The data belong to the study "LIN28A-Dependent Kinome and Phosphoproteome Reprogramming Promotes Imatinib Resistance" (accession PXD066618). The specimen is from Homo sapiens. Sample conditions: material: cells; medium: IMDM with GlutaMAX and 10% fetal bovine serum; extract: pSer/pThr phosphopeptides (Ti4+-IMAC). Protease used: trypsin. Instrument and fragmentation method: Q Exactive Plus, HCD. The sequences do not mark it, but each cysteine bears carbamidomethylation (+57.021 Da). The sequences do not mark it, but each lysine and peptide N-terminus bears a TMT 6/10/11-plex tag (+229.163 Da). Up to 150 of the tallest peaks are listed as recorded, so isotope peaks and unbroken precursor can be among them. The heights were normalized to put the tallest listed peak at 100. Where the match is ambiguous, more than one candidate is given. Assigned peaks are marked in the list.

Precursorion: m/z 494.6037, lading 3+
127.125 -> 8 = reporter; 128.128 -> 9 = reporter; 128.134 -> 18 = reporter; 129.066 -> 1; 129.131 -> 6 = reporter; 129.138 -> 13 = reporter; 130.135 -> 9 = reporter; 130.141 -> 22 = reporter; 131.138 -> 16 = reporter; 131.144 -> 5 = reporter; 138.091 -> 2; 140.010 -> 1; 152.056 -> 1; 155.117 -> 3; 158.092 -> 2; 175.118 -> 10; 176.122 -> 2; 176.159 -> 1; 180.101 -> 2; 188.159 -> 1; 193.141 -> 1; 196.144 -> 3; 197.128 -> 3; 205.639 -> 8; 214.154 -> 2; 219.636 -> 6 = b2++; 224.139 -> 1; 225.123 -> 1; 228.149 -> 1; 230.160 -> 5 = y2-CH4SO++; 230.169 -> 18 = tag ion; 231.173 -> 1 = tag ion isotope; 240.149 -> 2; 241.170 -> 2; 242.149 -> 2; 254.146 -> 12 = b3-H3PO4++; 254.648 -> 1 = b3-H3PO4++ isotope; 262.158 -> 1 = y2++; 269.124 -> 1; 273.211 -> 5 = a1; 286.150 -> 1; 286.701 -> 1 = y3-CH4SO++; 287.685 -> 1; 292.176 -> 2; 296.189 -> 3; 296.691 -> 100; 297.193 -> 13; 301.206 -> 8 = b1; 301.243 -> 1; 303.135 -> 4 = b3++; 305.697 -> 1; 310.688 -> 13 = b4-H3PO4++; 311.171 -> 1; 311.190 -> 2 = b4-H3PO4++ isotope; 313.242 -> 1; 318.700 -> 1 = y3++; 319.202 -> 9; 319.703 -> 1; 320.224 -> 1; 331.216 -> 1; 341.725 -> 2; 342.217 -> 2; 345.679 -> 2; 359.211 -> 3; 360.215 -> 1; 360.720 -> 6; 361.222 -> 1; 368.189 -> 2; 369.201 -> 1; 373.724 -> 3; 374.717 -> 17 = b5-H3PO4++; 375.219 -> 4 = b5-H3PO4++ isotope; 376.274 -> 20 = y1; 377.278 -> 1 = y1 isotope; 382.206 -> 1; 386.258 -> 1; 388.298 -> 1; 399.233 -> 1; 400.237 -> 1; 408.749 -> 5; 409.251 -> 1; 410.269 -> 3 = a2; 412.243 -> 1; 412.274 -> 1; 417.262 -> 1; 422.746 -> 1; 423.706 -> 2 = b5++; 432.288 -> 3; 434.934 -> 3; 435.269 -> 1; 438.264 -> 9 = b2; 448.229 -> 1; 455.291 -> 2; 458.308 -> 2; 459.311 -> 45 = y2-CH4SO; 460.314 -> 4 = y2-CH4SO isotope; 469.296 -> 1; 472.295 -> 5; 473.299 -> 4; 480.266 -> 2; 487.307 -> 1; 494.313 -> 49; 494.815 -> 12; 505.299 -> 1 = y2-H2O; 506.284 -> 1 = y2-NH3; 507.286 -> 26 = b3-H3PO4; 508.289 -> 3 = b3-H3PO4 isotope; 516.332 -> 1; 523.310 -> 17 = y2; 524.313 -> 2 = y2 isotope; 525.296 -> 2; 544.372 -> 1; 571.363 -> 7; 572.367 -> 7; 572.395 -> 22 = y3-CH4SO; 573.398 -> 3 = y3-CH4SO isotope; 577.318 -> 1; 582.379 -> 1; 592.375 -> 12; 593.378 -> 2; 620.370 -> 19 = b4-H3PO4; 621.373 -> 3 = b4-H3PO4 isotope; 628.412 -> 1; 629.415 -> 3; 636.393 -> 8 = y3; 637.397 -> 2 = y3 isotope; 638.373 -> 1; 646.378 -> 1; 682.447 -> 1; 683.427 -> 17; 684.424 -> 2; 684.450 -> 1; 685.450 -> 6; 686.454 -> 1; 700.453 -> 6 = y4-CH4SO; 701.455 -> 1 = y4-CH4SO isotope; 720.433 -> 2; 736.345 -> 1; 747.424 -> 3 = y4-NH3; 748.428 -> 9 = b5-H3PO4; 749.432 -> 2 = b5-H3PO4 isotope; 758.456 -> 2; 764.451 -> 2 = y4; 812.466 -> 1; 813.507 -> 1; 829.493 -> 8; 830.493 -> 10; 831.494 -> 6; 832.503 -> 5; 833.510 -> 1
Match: AHS[Phospho]IQIM[Oxidation]K
ID confidence: very strong
Elemental formula: C56[13C]8H111N14[15N]2O19PS | Theoretical neutral mass: 1480.7879 Da | Matched intensity: 50% | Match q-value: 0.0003 | Protein match: Large ribosomal subunit protein eL20 (RPL18A, Q02543) | Protein positions: 121-128 | Taxon: Homo sapiens | Neutral mass: 1480.789 Da | Order not fixed by the main ion series: none